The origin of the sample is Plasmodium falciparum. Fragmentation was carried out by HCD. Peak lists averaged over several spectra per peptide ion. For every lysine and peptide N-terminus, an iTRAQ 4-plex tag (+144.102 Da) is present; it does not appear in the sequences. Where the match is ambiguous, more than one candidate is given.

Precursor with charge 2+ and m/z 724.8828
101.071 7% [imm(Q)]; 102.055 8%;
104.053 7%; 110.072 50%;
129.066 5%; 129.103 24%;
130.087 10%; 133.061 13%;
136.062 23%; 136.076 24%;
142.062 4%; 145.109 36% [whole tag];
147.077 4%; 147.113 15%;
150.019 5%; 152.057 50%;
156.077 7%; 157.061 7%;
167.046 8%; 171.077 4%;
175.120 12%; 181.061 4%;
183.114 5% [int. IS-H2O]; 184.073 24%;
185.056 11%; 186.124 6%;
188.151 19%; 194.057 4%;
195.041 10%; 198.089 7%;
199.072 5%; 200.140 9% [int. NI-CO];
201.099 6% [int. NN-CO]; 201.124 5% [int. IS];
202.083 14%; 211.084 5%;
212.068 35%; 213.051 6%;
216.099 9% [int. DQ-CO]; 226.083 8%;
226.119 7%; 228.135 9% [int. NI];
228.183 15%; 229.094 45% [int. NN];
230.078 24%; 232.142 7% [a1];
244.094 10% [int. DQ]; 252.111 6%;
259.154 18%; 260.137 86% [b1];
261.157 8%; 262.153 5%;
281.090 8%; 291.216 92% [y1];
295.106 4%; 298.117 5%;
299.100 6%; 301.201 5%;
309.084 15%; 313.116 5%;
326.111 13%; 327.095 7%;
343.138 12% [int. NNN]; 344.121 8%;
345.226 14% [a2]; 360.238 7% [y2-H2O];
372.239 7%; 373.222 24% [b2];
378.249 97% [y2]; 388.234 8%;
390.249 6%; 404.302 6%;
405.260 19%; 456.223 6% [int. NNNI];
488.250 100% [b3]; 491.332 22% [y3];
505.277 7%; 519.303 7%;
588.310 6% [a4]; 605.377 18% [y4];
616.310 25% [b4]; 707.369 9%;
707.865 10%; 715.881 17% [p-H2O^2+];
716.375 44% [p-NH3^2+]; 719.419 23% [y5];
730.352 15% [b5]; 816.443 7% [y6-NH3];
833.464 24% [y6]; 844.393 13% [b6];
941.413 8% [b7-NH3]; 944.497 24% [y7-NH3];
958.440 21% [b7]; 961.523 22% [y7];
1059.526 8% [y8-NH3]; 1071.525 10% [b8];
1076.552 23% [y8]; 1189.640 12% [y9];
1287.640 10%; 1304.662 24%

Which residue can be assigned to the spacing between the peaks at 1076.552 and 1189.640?
The spacing comes out at 113.088. That corresponds to leucine or isoleucine (L/I), residue mass 113.084.

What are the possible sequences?
DIDQNNNISK, 0.99

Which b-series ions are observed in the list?
b1, b2, b3, b4, b5, b6, b7 and b8.

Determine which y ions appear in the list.
y1, y2, y3, y4, y5, y6, y7, y8 and y9.